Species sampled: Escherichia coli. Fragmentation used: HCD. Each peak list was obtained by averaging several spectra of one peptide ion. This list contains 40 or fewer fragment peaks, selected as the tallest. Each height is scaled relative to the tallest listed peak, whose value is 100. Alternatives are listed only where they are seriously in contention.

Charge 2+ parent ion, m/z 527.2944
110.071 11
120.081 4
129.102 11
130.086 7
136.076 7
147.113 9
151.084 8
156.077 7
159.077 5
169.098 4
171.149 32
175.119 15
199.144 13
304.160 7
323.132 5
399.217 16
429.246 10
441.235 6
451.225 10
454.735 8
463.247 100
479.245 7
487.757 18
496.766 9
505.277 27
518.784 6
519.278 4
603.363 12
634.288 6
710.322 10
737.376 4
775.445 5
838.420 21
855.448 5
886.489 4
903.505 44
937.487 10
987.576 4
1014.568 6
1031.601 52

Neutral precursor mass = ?
The value is 1052.574 Da, the product of (m/z − 1.00728) and 2.

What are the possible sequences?
VVTFRPGQK with a sodium ion in place of a proton (+21.982 Da); the site is not settled [confident]

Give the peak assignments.
120.081 -> F immonium, 151.084 -> y(1)-H2O, 169.098 -> y(1), 171.149 -> a(2), 199.144 -> b(2), 304.160 -> y(5) 2+, 429.246 -> b(4)-H2O, 451.225 -> y(4), 518.784 -> precursor-NH3 2+, 519.278 -> precursor-NH3 2+ isotope, 603.363 -> b(5), 737.376 -> y(6)-NH3, 838.420 -> y(7)-NH3, 855.448 -> y(7), 937.487 -> y(8)-NH3

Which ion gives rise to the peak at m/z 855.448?
The identity of the m/z 855.448 peak is y(7): the last 7 residues (TFRPGQK), charge 1+.

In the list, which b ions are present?
b2 and b5.

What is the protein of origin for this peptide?
Integration host factor subunit alpha (ihfA, P0A6X7), residues 78 to 86.